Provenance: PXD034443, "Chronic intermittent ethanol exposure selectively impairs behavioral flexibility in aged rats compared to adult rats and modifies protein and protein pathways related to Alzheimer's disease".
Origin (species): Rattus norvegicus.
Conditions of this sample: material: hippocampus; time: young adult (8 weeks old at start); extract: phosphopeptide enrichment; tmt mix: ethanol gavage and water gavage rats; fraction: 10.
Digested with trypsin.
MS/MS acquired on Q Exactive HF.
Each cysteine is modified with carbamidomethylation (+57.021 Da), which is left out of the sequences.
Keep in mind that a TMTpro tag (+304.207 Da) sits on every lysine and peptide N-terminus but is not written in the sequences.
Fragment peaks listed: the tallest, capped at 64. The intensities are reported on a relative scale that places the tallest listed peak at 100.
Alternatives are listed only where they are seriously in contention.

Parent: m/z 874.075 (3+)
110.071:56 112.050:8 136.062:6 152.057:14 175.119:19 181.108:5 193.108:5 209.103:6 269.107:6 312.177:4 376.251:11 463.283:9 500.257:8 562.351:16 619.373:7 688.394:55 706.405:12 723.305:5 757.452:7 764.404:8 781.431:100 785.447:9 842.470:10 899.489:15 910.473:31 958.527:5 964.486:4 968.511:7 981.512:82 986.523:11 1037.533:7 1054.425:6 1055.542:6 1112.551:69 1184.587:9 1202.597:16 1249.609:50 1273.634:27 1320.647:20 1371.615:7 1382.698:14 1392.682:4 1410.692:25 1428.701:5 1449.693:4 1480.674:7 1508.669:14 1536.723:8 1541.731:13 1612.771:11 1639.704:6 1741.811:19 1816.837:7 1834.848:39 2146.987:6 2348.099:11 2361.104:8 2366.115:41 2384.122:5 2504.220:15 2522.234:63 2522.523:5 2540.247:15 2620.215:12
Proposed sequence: ASVGS(ph)PGGSSEAHMAEPALSTHR
Estimated confidence: high, 98%
Modifications: phosphorylation on S5; Calculated monoisotopic mass: 2619.2073 Da; Explained intensity: 75%; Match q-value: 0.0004; From protein: Signal-induced proliferation-associated 1 like 3 (Sipa1l3, F1LYG2); Protein positions: 440-462; Protein's organism: Rattus norvegicus; Precursor neutral mass: 2619.203 Da; Order not shown by the fragments: P6-S9, P17-L19, S20-T21
Peak identities:
m/z 175.12: y1
m/z 312.18: y2
m/z 500.26: y4
m/z 781.43: y7
m/z 910.47: y8
m/z 981.51: y9
m/z 1112.55: y10
m/z 1249.61: y11
m/z 1320.65: y12
m/z 1449.69: y13
m/z 1536.72: y14
m/z 1834.85: y18
m/z 376.25: b1
m/z 463.28: b2
m/z 562.35: b3
m/z 619.37: b4
m/z 1371.62: b12
m/z 1508.67: b13
m/z 1639.70: b14
m/z 764.40: y7-NH3
m/z 964.49: y9-NH3
m/z 1816.84: y18-H2O
m/z 2146.99: y22-H3PO4
m/z 688.39: b5-H3PO4
m/z 785.45: b6-H3PO4
m/z 842.47: b7-H3PO4
m/z 899.49: b8-H3PO4
m/z 986.52: b9-H3PO4
m/z 1202.60: b11-H3PO4
m/z 1273.63: b12-H3PO4
m/z 1410.69: b13-H3PO4
m/z 1541.73: b14-H3PO4
m/z 1612.77: b15-H3PO4
m/z 1741.81: b16-H3PO4
m/z 1480.67: a13
m/z 2620.22: parent
m/z 181.11: internal AH-CO
m/z 209.10: internal AH
m/z 269.11: internal HM
m/z 110.07: Imm-H